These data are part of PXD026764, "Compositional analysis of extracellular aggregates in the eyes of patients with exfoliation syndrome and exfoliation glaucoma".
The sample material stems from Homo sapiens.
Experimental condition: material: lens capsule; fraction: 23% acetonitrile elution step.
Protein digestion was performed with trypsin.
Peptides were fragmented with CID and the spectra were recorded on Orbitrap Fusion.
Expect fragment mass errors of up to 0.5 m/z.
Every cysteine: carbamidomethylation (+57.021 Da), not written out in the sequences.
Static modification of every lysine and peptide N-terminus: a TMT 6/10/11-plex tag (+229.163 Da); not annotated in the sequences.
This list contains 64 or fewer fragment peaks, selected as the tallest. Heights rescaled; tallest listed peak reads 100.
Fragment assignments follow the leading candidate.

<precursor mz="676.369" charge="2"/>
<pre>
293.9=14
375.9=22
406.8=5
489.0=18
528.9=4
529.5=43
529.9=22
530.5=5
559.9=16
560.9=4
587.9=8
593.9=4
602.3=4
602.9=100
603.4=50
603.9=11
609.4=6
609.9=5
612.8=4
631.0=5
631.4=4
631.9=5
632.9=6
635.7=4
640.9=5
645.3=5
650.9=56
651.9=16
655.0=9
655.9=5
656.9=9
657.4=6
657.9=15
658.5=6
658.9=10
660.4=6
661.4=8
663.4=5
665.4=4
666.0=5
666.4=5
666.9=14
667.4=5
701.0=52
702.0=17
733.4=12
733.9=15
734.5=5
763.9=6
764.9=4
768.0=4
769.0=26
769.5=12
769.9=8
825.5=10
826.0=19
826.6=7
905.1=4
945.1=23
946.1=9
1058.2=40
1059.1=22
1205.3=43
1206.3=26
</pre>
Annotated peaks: 293.9 -> y2+ +FQ | 406.8 -> y3+ +L | 650.9 -> y5+ +DE | 763.9 -> y6+ +I | 587.9 -> b4+ | 701.0 -> b5+ +I | 945.1 -> b7+ +DE | 1058.2 -> b8+ +L | 1205.3 -> b9+ +F | 632.9 -> y5-H2O+ | 559.9 -> a4+ | 666.9 -> parent-H2O++ | 651.9 -> y5+ 13C | 702.0 -> b5+ 13C | 764.9 -> y6+ 13C | 946.1 -> b7+ 13C | 1059.1 -> b8+ 13C | 1206.3 -> b9+ 13C
Peptide matches:
- ASSIIDELFQ (strong)
Monoisotopic mass: 1350.7234 Da
Intensity explained: 41%
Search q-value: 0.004
Source protein: Clusterin (CLU, P10909)
Protein positions: 183-192
Species: Homo sapiens
Precursor neutral mass: 1350.723 Da
Peptide ends: one end was not made by the enzyme